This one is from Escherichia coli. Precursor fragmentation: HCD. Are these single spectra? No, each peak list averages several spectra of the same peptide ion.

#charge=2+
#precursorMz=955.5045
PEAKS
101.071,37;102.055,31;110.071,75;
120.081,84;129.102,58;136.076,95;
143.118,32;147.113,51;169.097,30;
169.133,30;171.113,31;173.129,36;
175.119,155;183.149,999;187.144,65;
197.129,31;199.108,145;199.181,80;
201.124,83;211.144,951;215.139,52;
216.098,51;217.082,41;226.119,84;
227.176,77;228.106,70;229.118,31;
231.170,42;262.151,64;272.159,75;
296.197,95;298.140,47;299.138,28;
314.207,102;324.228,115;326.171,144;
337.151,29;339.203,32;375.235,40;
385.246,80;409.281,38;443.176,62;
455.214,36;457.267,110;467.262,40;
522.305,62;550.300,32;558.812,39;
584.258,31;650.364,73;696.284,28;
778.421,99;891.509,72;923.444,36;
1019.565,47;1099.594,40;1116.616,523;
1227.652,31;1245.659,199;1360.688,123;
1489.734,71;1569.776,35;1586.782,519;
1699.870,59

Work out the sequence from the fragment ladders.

With a charge of 2+, the precursor at m/z 955.5045 amounts to 1908.994 Da as a neutral molecule.

y series, read from the C-terminus, beginning at water plus a proton (19.018):
y1 175.119: +156.101 = R
y2 262.151: +87.032 = S
y3 375.235: +113.084 = L/I
y4 522.305: +147.070 = F
y5 650.364: +128.059 = Q
y6 778.421: +128.057 = Q
y7 891.509: +113.088 = L/I
y8 1019.565: +128.056 = Q
y9 1116.616: +97.051 = P
y10 1245.659: +129.043 = E
y11 1360.688: +115.029 = D
y12 1489.734: +129.046 = E
y13 1586.782: +97.048 = P
y14 1699.870: +113.088 = L/I
End of the y ladder to MH+: 210.13 = a mass that would fit L/I + P

Reading from the N-terminal end, the b series starts at a proton (1.007):
b2 211.144: +210.137 = a mass that would fit L/I + P
b3 324.228: +113.084 = L/I

Reading, N- to C-terminus: [210.137]LPEDEPQLQQFLSR (unresolved stretches are given as masses). Mass does not tell L from I, so L stands for either.

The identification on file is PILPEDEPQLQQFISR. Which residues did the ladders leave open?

PI accounts for the 210.137 gap (calc. 210.137).
The peptide's calculated mass is 1908.995 Da.

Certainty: almost certain
Fragment ions: immonium Q at 101.071, immonium E at 102.055, immonium F at 120.081, internal IS-CO at 173.129, y1 at 175.119, a2 at 183.149, internal IL-CO at 199.181, internal IS at 201.124, b2 at 211.144, internal PQ at 226.119, internal IL at 227.176, y2 at 262.151, b3 at 324.228, internal PQL at 339.203, y3 at 375.235, internal LPED at 455.214, internal PQLQ at 467.262, y4 at 522.305, y9-NH3²⁺ at 550.300, y9²⁺ at 558.812, y5 at 650.364, internal PEDEPQ at 696.284, y6 at 778.421, y7 at 891.509, y8 at 1019.565, y9-NH3 at 1099.594, y9 at 1116.616, y10-H2O at 1227.652, y10 at 1245.659, y11 at 1360.688, y12 at 1489.734, y13 at 1586.782, y14 at 1699.870